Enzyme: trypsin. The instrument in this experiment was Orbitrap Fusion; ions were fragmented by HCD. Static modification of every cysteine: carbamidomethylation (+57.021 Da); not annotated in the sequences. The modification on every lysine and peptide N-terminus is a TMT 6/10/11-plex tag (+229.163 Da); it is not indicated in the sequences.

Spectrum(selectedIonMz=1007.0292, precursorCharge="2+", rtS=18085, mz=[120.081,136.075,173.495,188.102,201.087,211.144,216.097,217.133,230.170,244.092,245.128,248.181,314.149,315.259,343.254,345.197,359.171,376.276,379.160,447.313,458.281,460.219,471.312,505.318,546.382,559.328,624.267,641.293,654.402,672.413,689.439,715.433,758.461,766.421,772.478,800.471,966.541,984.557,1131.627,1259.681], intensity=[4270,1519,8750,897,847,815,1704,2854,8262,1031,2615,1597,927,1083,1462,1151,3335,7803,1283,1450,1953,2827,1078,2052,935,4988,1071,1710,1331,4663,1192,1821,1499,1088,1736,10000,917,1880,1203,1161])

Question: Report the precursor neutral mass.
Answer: In daltons, 2012.044, from (m/z − 1.00728) × 2.

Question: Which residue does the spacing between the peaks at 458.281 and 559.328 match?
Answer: A residue mass of 101.048, that of threonine (T), matches the observed gap of 101.047.

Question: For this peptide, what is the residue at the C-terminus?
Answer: It is tyrosine (Y).

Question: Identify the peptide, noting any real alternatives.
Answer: DLTIQPSFQLPFNTY
Probability: 99%

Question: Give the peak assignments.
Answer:
800.471 → b5
230.170 → intact tag
559.328 → b3
672.413 → b4
120.081 → immonium F
359.171 → int. PFN
460.219 → int. QPSF
458.281 → b2
984.557 → b7
772.478 → a5
641.293 → y5
136.075 → immonium Y
654.402 → b4-H2O
379.160 → y3-H2O
1131.627 → b8
1259.681 → b9
345.197 → b1
624.267 → y5-NH3
966.541 → b7-H2O

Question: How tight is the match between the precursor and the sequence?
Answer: The error is -1.0 ppm, given a calculated m/z of 1007.0302.